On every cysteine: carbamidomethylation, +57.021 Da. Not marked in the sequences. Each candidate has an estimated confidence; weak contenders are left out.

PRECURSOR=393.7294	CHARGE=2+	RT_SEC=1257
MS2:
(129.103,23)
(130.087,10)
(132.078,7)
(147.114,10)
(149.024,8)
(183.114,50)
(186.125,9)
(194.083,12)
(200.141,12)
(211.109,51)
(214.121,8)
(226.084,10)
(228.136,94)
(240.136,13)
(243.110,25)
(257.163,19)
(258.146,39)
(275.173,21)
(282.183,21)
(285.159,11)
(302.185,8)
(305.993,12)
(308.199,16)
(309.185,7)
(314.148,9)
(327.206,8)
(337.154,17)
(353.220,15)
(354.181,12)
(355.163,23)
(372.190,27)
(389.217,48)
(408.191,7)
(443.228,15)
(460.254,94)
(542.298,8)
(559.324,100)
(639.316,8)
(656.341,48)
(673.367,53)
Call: LNVANQK
Chance of being right: 99%
Not ruled out: none in contention
Elemental formula: C33H59N11O11
Error: +6.0 ppm
Matched intensity: 75%
Bonds covered: 6 of 6
Fragment ions: y5 559.324; y4 460.254; b2 228.136; y6 673.367; b2-NH3 211.109; y6-NH3 656.341; y3 389.217; y2-NH3 258.146; y3-NH3 372.190; int NQ 243.110; y1-H2O 129.103; y2 275.173; y2-H2O 257.163; y4-NH3 443.228; a2 200.141; int NVA 285.159; y1 147.114; y1-NH3 130.087; int ANQ 314.148; int NV-CO 186.125; int NV 214.121; y5-NH3 542.298; b3 327.206

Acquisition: The origin of the sample is Homo sapiens. Fragmentation was done with HCD.